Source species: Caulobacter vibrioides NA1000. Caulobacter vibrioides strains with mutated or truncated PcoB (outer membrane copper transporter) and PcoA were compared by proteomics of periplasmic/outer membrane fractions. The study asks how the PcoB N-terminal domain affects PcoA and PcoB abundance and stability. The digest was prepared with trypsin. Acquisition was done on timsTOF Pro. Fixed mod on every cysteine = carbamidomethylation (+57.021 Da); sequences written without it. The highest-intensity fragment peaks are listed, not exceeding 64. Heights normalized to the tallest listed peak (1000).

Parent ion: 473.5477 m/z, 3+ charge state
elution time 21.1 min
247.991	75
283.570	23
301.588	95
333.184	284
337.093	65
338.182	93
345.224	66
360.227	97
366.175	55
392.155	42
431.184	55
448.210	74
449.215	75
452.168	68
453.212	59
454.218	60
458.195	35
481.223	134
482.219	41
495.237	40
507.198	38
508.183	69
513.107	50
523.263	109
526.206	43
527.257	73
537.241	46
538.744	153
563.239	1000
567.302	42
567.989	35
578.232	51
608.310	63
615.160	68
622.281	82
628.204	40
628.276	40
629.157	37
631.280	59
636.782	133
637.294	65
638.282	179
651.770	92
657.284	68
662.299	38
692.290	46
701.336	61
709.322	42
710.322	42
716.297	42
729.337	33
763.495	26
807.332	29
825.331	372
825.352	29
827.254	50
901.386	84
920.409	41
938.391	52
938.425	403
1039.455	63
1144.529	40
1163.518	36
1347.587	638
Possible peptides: {"AGQSHLDFDDTGR": "99%"}
Modified residues: none; Precursor error: -0.7 ppm; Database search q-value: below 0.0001; Precursor neutral mass: 1417.621 Da; Peptide ends: one end was not made by the enzyme; Order not fixed by the main ion series: G2-H5, T11-R13
Assignments:
333.184  y3
338.182  internal-SHL
366.175  internal-HLD
431.184  y4-NH3
448.210  y4
481.223  b5
563.239  y5
636.782  y11-H2O++
692.290  b7-NH3
709.322  b7
710.322  y6
807.332  y7-H2O
825.331  y7
920.409  y8-H2O
938.425  y8
1347.587  y12